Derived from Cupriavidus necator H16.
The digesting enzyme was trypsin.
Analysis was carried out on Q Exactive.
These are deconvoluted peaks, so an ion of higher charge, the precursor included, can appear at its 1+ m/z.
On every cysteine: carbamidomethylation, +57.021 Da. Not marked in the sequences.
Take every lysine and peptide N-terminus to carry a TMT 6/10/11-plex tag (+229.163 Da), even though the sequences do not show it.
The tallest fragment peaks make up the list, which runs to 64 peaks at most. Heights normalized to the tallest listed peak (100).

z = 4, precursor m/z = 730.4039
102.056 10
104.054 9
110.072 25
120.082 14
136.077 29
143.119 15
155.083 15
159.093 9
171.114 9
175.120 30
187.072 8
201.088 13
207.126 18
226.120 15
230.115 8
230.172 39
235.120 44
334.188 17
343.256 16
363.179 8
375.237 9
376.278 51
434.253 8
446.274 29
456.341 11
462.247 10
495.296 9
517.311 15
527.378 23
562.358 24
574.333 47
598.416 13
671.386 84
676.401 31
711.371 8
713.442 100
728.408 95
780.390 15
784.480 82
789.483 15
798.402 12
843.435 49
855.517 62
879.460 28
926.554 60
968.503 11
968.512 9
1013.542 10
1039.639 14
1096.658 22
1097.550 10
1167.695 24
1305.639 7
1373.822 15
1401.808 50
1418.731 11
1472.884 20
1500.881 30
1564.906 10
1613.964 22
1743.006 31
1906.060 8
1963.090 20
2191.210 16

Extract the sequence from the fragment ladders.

Precursor neutral mass is 2917.586 Da (m/z 730.4039, charge state 4+).

The y ions, taken from the C-terminus, build up from water plus a proton (19.018):
y1 175.120: +156.102 = R
y3 375.237: +200.117 = a gap, perhaps L/I + S, or T + V
y4 446.274: +71.037 = A
y5 517.311: +71.037 = A
y6 574.333: +57.022 = G
y7 671.386: +97.053 = P
y8 728.408: +57.022 = G
y9 843.435: +115.027 = D
y11 1013.542: +170.107 = a gap, perhaps A + V, or G + L/I
y13 1305.639: +292.097 = a gap, perhaps E + Y
y14 1418.731: +113.092 = L/I
From the last y ion to the whole peptide (MH+): 1499.86 = a gap, left open

b ladder from the N-terminus, baseline proton = 1.007:
b1 343.256: +342.249 = L/I with the terminal +229.16
b2 456.341: +113.085 = L/I
b3 527.378: +71.037 = A
b4 598.416: +71.038 = A
b5 713.442: +115.026 = D
b6 784.480: +71.038 = A
b7 855.517: +71.037 = A
b8 926.554: +71.037 = A
b9 1039.639: +113.085 = L/I
b10 1096.658: +57.019 = G
b11 1167.695: +71.037 = A
b13 1401.808: +234.113 = a gap, perhaps A + Y, or F + S, or H + P
b14 1500.881: +99.073 = V
b15 1613.964: +113.083 = L/I
b16 1743.006: +129.042 = E
b17 1906.060: +163.054 = Y
b18 1963.090: +57.030 = G
b20 2191.210: +228.120 = a gap, perhaps D + L/I, or E + V

Between the cleavages of b 1963.090 and y 843.435, by the precursor mass: 113.08 = L/I

These steps get as far as LLAADAAALGA{234.113}VLEYGLDGPGAA{200.117}R, leaving the gaps open. L = Leu or Ile.

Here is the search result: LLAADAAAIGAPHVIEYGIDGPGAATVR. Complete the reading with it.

The gap of 234.113 is PH, calculated 234.112.
The gap of 200.117 is TV, calculated 200.116.
The peptide's calculated mass is 2917.586 Da.

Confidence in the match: 99%
Fragment ions: imm. E 102.056, imm. H 110.072, imm. Y 136.077, internal IG-CO 143.119, internal GP 155.083, internal IG 171.114, y1 175.120, internal AD 187.072, internal PH-CO 207.126, internal GAP 226.120, tag ion 230.172, internal PH 235.120, internal PHV 334.188, b1 343.256, internal GAPH 363.179, y3 375.237, y4 446.274, b2 456.341, y5 517.311, b3 527.378, y6 574.333, b4 598.416, y7 671.386, b5 713.442, y8 728.408, b6 784.480, y9 843.435, b7 855.517, b8 926.554, y11 1013.542, b9 1039.639, b10 1096.658, b11 1167.695, y13 1305.639, a13 1373.822, b13 1401.808, y14 1418.731, a14 1472.884, b14 1500.881, b15 1613.964, b16 1743.006, b17 1906.060, b18 1963.090, b20 2191.210